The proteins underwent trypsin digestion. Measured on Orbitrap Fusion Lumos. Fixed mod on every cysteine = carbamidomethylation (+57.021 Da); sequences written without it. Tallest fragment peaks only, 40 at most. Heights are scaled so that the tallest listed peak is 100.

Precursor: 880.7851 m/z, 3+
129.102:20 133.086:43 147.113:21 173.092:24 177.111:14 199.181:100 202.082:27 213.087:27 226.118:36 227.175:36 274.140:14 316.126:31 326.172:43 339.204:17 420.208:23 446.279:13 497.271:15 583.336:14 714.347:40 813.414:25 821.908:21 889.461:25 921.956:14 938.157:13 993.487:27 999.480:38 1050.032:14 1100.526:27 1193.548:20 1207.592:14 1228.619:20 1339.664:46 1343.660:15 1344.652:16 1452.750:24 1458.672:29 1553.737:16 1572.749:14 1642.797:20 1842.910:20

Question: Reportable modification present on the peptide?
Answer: Yes, it is modified: methylation on E7.

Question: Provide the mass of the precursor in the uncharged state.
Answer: First m/z − 1.00728, then × 3: 2639.333 Da.

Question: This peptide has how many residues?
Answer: 24 residues long.

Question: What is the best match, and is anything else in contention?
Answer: LLSNNIE(+14.02)SIAIDDKTGEVFFGTDK
Certainty: 90%

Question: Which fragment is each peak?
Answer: y(1) +K (147.113), y(4) +GTD (420.208), y(6) +FF (714.347), y(7) +V (813.414), y(9) +GE (999.480), y(10) +T (1100.526), y(11) +K (1228.619), y(12) +D (1343.660), y(13) +D (1458.672), y(15) +AI (1642.797), y(15)++ (821.908), y(17) +SI (1842.910), y(17)++ (921.956), y(18)++ +E(+14.02) (993.487), y(19)++ +I (1050.032), y(22)++ +SNN (1207.592), b(2) +LL (227.175), y(1)-H2O (129.102), y(3)-H2O++ (173.092), y(14)-H2O (1553.737), a(2) (199.181), SN internal (202.082), SNN internal (316.126), y(12) M+1 (1344.652)

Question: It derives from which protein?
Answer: Por secretion system protein (CTM58_08000, A0A2M8TVR2), residues 547 to 570; it is shared, with other genes numbering 12.